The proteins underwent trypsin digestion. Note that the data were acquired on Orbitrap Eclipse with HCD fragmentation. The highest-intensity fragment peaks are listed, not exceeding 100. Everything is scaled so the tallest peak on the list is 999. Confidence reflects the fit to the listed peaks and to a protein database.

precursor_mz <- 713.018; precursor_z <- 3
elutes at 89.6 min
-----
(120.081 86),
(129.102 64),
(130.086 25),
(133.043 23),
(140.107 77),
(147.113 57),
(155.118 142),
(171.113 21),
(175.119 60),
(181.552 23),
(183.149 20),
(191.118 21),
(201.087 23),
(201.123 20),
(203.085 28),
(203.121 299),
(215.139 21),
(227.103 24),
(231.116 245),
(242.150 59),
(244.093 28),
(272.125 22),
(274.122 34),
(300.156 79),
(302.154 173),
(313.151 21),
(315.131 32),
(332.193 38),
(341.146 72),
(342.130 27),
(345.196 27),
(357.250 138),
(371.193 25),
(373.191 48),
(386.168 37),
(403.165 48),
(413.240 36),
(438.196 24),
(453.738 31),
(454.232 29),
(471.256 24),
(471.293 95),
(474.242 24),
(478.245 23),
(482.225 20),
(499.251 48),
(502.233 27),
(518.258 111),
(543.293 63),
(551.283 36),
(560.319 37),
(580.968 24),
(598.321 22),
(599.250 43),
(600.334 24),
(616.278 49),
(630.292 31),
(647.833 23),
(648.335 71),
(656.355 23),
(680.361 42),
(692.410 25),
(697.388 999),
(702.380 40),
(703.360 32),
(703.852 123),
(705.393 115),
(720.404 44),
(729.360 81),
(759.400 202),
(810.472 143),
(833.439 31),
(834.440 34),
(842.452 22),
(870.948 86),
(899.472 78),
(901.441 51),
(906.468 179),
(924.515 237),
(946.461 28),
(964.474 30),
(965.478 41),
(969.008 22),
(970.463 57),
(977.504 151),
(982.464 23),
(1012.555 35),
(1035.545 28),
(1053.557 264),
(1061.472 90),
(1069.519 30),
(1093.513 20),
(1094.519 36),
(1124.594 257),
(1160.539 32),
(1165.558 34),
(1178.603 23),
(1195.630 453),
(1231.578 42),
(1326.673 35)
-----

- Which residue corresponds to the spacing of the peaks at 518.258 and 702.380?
  For a gap of 184.122, the match is lysine (K) with propionylation, with residue mass 184.121.

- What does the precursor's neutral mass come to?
  Computed: 2136.032 Da. Method: (m/z − 1.00728) × 3.

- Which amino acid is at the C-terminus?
  Residue: lysine (K).

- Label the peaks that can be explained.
  y_1 147.113, y_3 332.193, y_5 518.258, y_6 702.380, y_7 759.400, y_8 906.468, y_8^2 453.738, y_9 977.504, b_5 560.319, b_8 901.441, b_9 1061.472, b_10 1160.539, b_11 1231.578, y_1-H2O 129.102, y_1-NH3 130.086, y_2-NH3 201.123, b_5-NH3 543.293, imm. F 120.081, imm. C(cam) 133.043

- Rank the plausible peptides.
  KVFANPEDC[+57.0215]VAFGK[+56.0262]GENAK
Confidence: 90%
Also possible: -

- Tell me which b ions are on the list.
  b5, b8, b9, b10 and b11.

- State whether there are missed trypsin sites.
  1, located after K1.